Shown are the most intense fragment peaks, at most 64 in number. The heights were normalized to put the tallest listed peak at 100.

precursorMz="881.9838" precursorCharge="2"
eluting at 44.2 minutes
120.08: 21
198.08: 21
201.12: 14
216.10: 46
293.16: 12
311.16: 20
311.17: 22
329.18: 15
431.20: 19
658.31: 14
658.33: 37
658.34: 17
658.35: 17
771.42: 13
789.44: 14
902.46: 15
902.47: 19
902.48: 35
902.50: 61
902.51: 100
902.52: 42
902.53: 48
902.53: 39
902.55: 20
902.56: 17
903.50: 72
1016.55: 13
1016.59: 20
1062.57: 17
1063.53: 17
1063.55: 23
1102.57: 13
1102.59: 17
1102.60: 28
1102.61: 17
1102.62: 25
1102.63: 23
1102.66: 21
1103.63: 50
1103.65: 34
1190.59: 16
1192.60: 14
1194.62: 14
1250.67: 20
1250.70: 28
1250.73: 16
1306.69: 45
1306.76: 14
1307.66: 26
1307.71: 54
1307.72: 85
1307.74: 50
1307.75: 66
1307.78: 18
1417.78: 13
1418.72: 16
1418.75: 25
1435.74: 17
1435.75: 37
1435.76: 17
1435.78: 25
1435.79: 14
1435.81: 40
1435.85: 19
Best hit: NTLQGFSIPFRAADLL
Estimated confidence: 0.90
Mods: none | Elemental formula: C81H127N21O23 | Mass error: +6.6 ppm | Explained intensity: 21% | Bond coverage: 5 of 15 | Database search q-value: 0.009 | Neutral mass: 1761.953 Da | Order not fixed by the main ion series: N1-T2, G5-F6, S7-I8, P9-L16
Annotation: 902.51 = y8 | 1102.62 = y10 | 1306.69 = y12 | 216.10 = b2 | 329.18 = b3 | 1417.78 = y13-NH3 | 198.08 = b2-H2O | 311.17 = b3-H2O | 658.34 = b12-NH3++ | 120.08 = immonium F | 1307.71 = y12 iso1

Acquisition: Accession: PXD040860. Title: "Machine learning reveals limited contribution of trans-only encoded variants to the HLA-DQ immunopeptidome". Organism of origin: Homo sapiens. The spectra come from peptides that were not subjected to protease digestion. The instrument used was TripleTOF 5600.